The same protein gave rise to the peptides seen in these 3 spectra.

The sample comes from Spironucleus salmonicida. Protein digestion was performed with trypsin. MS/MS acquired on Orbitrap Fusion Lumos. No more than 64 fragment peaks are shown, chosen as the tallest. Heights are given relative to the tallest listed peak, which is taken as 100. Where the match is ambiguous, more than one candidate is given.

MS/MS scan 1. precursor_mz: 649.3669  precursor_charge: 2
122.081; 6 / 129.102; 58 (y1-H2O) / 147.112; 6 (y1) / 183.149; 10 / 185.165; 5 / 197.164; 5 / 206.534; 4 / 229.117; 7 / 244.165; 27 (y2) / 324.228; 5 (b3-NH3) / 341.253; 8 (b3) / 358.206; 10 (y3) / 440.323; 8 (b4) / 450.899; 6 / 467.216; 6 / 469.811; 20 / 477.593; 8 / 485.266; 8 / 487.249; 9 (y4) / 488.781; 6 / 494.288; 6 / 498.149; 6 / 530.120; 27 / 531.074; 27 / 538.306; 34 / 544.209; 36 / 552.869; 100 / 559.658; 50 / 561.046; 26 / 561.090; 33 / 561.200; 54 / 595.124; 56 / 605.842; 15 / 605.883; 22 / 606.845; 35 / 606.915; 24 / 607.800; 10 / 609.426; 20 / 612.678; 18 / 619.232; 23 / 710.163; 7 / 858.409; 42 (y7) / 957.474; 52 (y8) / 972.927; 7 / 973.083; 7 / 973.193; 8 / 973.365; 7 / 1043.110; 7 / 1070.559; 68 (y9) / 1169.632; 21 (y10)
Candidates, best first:
1) KVIVNAWENPK: 99%

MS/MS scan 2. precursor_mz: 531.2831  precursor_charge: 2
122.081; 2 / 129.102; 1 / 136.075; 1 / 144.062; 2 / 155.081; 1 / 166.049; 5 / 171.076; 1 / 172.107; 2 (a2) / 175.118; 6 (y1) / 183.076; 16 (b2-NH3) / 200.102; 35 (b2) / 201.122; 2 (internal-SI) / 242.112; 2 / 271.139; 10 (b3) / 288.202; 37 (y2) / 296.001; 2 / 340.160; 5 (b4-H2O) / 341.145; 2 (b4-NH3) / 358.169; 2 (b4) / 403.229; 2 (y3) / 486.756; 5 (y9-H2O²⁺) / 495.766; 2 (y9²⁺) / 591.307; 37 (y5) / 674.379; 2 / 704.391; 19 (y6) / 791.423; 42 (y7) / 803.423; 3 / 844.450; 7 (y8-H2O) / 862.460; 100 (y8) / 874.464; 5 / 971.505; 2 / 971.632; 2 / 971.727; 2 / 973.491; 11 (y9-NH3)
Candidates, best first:
1) AQASISTDLR: 99%

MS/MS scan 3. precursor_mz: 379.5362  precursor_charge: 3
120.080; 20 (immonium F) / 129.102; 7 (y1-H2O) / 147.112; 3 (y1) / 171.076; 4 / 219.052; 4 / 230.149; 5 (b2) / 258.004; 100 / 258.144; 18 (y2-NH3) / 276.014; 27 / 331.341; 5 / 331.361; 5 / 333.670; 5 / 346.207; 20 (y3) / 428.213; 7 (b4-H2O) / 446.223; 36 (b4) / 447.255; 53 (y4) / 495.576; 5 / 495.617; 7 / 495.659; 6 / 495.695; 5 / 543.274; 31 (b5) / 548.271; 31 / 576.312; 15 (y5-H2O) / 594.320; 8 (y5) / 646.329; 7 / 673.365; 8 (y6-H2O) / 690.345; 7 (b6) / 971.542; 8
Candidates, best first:
1) TKTDPFTAQK: 99%

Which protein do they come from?
Protein kinase domain-containing protein (SS50377_18364, V6LC62).

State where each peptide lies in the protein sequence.
TKTDPFTAQK (948-957), AQASISTDLR (974-983), KVIVNAWENPK (1109-1119).

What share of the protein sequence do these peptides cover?
Of the 1392 residues in the protein, the peptides cover 31, or 2%.